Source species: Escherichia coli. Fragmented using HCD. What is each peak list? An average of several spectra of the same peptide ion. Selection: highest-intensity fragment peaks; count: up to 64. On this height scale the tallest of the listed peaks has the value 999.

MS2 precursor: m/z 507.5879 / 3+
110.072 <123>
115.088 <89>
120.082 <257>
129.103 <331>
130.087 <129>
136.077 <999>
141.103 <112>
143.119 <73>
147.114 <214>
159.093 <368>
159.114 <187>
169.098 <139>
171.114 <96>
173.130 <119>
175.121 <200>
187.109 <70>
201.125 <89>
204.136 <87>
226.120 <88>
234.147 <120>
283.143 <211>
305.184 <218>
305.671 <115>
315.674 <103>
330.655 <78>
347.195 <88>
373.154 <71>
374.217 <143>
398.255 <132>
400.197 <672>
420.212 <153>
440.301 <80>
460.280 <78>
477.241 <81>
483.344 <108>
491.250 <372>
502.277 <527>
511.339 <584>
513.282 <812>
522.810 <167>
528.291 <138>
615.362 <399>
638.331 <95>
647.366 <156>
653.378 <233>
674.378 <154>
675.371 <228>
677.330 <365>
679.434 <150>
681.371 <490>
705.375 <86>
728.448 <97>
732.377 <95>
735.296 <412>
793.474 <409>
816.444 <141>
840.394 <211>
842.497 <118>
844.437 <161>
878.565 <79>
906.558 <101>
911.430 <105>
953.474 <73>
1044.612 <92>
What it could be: {"RAGDLPAYWADASK": "99%"}
Elemental formula: C68H101N19O21
Monoisotopic mass: 1519.7419 Da
Matched intensity: 50%
Bonds covered: 10 of 13
Order not fixed by the main ion series: R1-D4
Identified fragments:
110.072 <123> unassigned
115.088 <89> unassigned
120.082 <257> unassigned
129.103 <331> y1-18
130.087 <129> y1-17
136.077 <999> imm. Y
141.103 <112> internal PA-28
143.119 <73> unassigned
147.114 <214> y1
159.093 <368> imm. W
159.114 <187> unassigned
169.098 <139> internal PA
171.114 <96> unassigned
173.130 <119> unassigned
175.121 <200> unassigned
187.109 <70> unassigned
201.125 <89> unassigned
204.136 <87> unassigned
226.120 <88> unassigned
234.147 <120> y2
283.143 <211> unassigned
305.184 <218> y3
305.671 <115> b6^2
315.674 <103> unassigned
330.655 <78> y6-17^2
347.195 <88> unassigned
373.154 <71> internal WAD
374.217 <143> unassigned
398.255 <132> unassigned
400.197 <672> b4
420.212 <153> y4
440.301 <80> unassigned
460.280 <78> unassigned
477.241 <81> unassigned
483.344 <108> unassigned
491.250 <372> y5
502.277 <527> unassigned
511.339 <584> unassigned
513.282 <812> b5
522.810 <167> unassigned
528.291 <138> unassigned
615.362 <399> unassigned
638.331 <95> unassigned
647.366 <156> unassigned
653.378 <233> a7
674.378 <154> unassigned
675.371 <228> unassigned
677.330 <365> y6
679.434 <150> unassigned
681.371 <490> b7
705.375 <86> unassigned
728.448 <97> unassigned
732.377 <95> unassigned
735.296 <412> unassigned
793.474 <409> unassigned
816.444 <141> a8
840.394 <211> y7
842.497 <118> unassigned
844.437 <161> b8
878.565 <79> unassigned
906.558 <101> unassigned
911.430 <105> y8
953.474 <73> unassigned
1044.612 <92> unassigned